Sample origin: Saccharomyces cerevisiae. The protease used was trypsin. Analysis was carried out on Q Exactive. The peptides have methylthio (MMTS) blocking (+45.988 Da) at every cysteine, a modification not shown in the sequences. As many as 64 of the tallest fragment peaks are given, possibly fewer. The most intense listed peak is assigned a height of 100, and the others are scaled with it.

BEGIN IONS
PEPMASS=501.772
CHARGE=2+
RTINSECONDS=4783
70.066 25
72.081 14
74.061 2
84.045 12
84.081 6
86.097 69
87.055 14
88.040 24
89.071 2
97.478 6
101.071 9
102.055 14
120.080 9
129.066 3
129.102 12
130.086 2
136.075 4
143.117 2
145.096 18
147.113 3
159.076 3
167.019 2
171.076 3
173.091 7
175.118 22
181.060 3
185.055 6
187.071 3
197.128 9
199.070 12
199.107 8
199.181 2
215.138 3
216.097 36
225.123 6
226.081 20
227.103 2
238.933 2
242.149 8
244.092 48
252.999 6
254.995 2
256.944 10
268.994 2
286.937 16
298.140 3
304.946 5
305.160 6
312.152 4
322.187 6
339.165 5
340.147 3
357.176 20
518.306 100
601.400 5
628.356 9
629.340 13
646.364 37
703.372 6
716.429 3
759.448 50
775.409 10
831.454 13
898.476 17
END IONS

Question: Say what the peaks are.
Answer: 70.07 (immonium P), 72.08 (immonium V), 84.05 (immonium E-18), 86.10 (immonium L/I), 87.06 (a1), 101.07 (immonium Q), 102.06 (immonium E), 120.08 (immonium F), 175.12 (y1), 197.13 (internal PV), 216.10 (a2), 226.08 (b2-18), 242.15 (internal LQ), 244.09 (b2), 305.16 (y2-17), 322.19 (y2), 339.17 (b3-18), 340.15 (b3-17), 357.18 (b3), 518.31 (y4), 629.34 (y5-17), 646.36 (y5), 759.45 (y6)

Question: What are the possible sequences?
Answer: NELQPVFR, 99%

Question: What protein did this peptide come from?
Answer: Vacuolar transporter chaperone complex subunit 2 (VTC2, P43585), residues 394 to 401.